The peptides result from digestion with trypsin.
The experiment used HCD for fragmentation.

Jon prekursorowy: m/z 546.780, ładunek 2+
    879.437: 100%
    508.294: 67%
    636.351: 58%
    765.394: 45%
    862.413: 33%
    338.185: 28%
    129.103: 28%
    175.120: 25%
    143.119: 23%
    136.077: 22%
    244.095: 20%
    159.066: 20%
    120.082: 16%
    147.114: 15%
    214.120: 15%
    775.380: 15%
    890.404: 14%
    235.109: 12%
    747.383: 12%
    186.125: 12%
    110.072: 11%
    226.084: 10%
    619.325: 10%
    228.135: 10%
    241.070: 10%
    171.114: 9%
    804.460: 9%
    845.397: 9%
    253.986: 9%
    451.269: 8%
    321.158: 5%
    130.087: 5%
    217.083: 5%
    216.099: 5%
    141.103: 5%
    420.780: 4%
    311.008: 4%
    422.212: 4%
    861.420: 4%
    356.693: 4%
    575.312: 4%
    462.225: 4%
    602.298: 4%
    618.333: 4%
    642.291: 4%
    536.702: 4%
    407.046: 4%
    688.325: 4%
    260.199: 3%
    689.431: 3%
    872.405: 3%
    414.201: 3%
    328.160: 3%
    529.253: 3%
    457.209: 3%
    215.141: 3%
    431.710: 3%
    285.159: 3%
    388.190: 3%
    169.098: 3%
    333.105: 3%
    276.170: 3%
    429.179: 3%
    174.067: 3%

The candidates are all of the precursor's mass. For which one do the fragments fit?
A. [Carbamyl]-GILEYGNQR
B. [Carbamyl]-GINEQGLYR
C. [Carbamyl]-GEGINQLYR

B, sequence [Carbamyl]-GINEQGLYR. Ion types: b and y; matched: 3 for A, 11 for B and 4 for C.

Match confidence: 0.99
Annotation: 136.077 (Y immonium), 143.119 (GL-CO internal), 171.114 (GL internal), 175.120 (y1), 186.125 (a2), 214.120 (b2), 216.099 (NE-CO internal), 226.084 (NE-H2O internal), 228.135 (IN internal), 244.095 (NE internal), 321.158 (y2-NH3), 328.160 (b3), 338.185 (y2), 429.179 (NEQG internal), 431.710 (y7-NH3++), 451.269 (y3), 457.209 (b4), 508.294 (y4), 619.325 (y5-NH3), 636.351 (y5), 642.291 (b6), 747.383 (y6-H2O), 765.394 (y6), 861.420 (y7-H2O), 862.413 (y7-NH3), 879.437 (y7)